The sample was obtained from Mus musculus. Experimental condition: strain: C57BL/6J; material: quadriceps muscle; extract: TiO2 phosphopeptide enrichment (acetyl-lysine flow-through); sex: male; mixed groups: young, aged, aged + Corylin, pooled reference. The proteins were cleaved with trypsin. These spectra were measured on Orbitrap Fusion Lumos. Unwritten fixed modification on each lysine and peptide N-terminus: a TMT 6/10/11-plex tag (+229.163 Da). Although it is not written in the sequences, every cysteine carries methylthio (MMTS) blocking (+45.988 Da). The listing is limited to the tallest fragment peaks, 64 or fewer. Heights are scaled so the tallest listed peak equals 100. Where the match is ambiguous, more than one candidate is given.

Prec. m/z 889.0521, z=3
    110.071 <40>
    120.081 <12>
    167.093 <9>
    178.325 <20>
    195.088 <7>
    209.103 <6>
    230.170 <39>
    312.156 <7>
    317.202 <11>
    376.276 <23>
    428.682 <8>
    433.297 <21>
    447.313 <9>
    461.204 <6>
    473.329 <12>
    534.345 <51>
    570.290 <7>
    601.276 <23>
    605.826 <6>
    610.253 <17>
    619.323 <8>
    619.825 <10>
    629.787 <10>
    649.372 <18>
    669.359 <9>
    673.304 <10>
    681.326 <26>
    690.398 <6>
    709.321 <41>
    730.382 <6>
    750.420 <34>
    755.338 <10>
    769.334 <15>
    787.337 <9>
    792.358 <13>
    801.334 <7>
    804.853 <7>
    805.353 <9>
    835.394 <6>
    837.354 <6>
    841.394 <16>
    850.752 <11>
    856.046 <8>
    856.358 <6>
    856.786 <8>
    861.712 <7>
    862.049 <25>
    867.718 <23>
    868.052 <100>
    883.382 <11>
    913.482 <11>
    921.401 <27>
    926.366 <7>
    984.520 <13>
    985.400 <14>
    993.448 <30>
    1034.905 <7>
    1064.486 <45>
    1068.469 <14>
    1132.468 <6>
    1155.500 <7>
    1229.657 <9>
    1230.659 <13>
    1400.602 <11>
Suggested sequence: SCSGVM[+15.9949]EFSTSGHAY[+79.9663]TDTGK
Assignment confidence: very high, 99%
Lower-ranked matches: none
Mods: oxidation on M6 and phosphorylation on Y15 | Molecular formula: C102[13C]8H172N25[15N]2O41PS3 | Error: +1.2 ppm | Backbone bonds with an ion: 16 of 19 | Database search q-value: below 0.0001 | Taxon: Mus musculus | Measured neutral mass: 2664.134 Da
Assigned peaks: 110.071 immonium H; 120.081 immonium F; 167.093 int GH-CO; 195.088 int GH; 209.103 int HA; 230.170 tag ion; 317.202 b1; 376.276 y1; 433.297 y2; 534.345 y3; 601.276 y8 2+; 610.253 b4; 629.787 y9 2+; 649.372 y4; 673.304 y10 2+; 681.326 a5; 709.321 b5; 750.420 y5; 792.358 b6-CH4SO; 801.334 b13 2+; 856.358 b6; 867.718 prec-CH4SO 3+; 883.382 prec-NH3 3+; 921.401 b7-CH4SO; 985.400 b7; 993.448 y6; 1064.486 y7; 1068.469 b8-CH4SO; 1132.468 b8; 1155.500 b9-CH4SO; 1400.602 b12-CH4SO